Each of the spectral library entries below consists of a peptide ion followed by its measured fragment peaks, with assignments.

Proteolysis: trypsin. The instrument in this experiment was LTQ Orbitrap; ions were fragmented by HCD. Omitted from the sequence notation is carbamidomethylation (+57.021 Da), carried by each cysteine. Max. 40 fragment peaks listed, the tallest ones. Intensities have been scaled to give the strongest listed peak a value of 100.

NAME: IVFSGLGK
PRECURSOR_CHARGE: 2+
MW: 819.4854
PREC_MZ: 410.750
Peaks
110.071/7%
120.080/65% (imm F)
129.102/13% (y(1)-H2O)
131.118/11%
133.042/5%
136.076/16%
143.118/6%
147.113/8% (y(1))
150.058/7%
157.133/65%
173.128/19%
175.119/28%
185.128/12%
185.164/34% (a(2))
201.123/5%
204.134/12% (y(2))
213.160/7% (b(2))
233.164/100%
244.166/12%
261.159/22%
274.117/6%
297.126/45%
317.219/5% (y(3))
322.186/9%
350.134/6%
374.240/7% (y(4))
434.240/5%
435.270/14%
451.266/37%
461.270/10% (y(5))
550.770/5%
566.294/16%
572.326/15%
604.328/5%
608.339/36% (y(6))
637.210/6%
637.329/97%
707.406/11% (y(7))
732.360/24%
804.449/4%
$$$$
ID confidence: near certain

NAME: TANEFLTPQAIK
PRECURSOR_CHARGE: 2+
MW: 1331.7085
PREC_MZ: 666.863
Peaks
112.050/16%
120.081/20% (imm F)
129.102/18% (y(1)-H2O)
136.076/16%
145.097/41% (a(2))
147.112/15% (y(1))
152.057/12%
159.113/44%
173.092/25% (b(2))
187.107/13%
216.097/21% (internal NE-CO)
226.082/10% (internal NE-H2O)
237.123/53%
244.093/31% (internal NE)
244.128/21%
265.118/13%
287.136/15% (b(3))
297.156/12% (internal PQA)
331.235/15% (y(3))
341.182/35%
355.070/14%
359.028/47%
391.163/19% (internal NEF)
416.178/23% (b(4))
429.088/19%
556.345/100% (y(5))
646.329/16%
657.392/76% (y(6))
658.384/17%
752.460/10% (y(7)-H2O)
770.477/82% (y(7))
810.412/11%
810.914/45%
850.482/19%
917.546/87% (y(8))
969.461/12%
1046.591/23% (y(9))
1057.566/10%
1068.560/36%
1160.619/26% (y(10))
$$$$
ID confidence: near certain

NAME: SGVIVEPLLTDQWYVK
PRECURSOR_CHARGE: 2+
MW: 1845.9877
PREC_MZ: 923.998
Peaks
120.080/17%
136.075/14% (imm Y)
185.165/9% (internal VI-CO)
201.122/11%
213.159/11% (internal VI)
244.129/59% (b(3))
329.219/13% (a(4))
343.199/13%
357.213/40% (b(4))
428.287/18% (a(5))
456.283/12% (b(5))
468.242/9%
486.258/16%
495.788/10%
540.297/9%
544.281/9%
566.372/11%
585.322/12% (b(6))
631.842/11% (y(10)^2)
693.329/10%
723.380/9% (y(5))
727.365/9%
821.391/10%
838.407/15% (y(6))
892.429/9%
939.460/15% (y(7))
965.960/14%
993.446/21%
1052.534/14% (y(8))
1119.596/12%
1137.599/13%
1149.528/11%
1151.521/10%
1194.574/9%
1242.574/14%
1262.674/100% (y(10))
1298.669/15%
1389.672/17%
1391.717/37% (y(11))
1490.789/23% (y(12))
$$$$
ID confidence: near certain

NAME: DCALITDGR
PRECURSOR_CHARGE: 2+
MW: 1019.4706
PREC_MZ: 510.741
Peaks
110.071/25%
119.081/42%
120.081/24%
133.061/18%
169.134/23%
171.149/94%
175.119/21% (y(1))
199.144/24%
216.098/32% (y(4)-NH3^2)
217.137/59%
232.141/26% (y(2))
245.132/25%
256.093/30%
262.086/60%
270.145/19%
276.065/26% (b(2))
347.103/31% (b(3))
448.216/22% (y(4))
462.257/20%
473.284/24%
476.274/30%
528.801/32%
557.804/19%
561.311/67%
572.352/27%
586.315/32%
642.857/46%
660.394/71%
665.351/62%
665.853/73%
674.385/44% (y(6))
677.332/22%
685.438/37%
708.376/18%
715.389/21%
745.423/55% (y(7))
759.463/100%
776.401/31%
814.480/55%
951.540/35%
$$$$
ID confidence: near certain

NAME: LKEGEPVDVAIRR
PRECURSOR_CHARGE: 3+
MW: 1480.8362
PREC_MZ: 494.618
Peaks
110.071/9%
129.102/62%
130.086/4%
136.075/14%
143.117/4% (internal VA-CO)
147.112/7%
171.112/3% (internal VA)
173.128/4%
175.118/11% (y(1))
187.143/4%
193.096/7%
216.113/3%
237.124/5%
242.186/8% (b(2))
244.107/3%
272.165/5%
303.142/4%
307.708/24% (y(5)^2)
312.155/4% (internal PVD)
371.227/4% (b(3))
444.255/7%
451.249/8%
454.768/3% (y(8)-NH3^2)
456.924/22% (y(12)^3)
463.282/27% (y(8)^2)
485.239/4%
485.763/7%
549.260/10%
556.314/41% (y(10)^2)
584.275/5%
592.290/4%
611.830/24% (y(11)-H2O^2)
614.408/7% (y(5))
620.835/100% (y(11)^2)
630.792/8%
684.881/11% (y(12)^2)
712.407/3% (y(6)-NH3)
723.371/3%
744.388/10%
969.466/4%
$$$$
ID confidence: near certain